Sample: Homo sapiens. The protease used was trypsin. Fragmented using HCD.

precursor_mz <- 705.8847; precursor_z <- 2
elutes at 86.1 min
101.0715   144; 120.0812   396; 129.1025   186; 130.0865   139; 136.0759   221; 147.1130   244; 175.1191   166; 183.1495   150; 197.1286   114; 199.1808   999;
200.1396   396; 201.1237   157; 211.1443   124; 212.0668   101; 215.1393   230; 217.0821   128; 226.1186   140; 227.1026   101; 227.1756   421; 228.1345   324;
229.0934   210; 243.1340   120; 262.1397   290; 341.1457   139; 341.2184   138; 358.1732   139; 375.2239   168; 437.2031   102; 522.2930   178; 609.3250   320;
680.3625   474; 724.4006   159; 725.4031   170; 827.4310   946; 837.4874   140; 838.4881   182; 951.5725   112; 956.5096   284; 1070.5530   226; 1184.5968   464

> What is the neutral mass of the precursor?
Mass (neutral) 1409.755 Da, computed as (m/z − 1.00728) × 2.

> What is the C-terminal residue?
K, lysine.

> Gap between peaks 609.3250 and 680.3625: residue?
Spacing 71.0375 -> alanine (A), residue mass 71.0371.

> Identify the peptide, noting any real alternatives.
LLNN(+0.98)KFASFIDK
Reliability: near certain

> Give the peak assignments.
ion	m/z
F immonium	120.08
y1-H2O	129.10
y1-NH3	130.09
y1	147.11
a2	199.18
LN-CO internal	200.14
b2	227.18
LN internal	228.13
y2	262.14
b3	341.22
NN(+0.98)K internal	358.17
y3	375.22
y4	522.29
y5	609.33
y6	680.36
y7	827.43
y9	1070.55
y10	1184.60

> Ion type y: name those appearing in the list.
y1, y2, y3, y4, y5, y6, y7, y9 and y10.

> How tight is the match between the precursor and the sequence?
The deviation from the calculated m/z of 705.8850 is -0.4 ppm.

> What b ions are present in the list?
b2 and b3.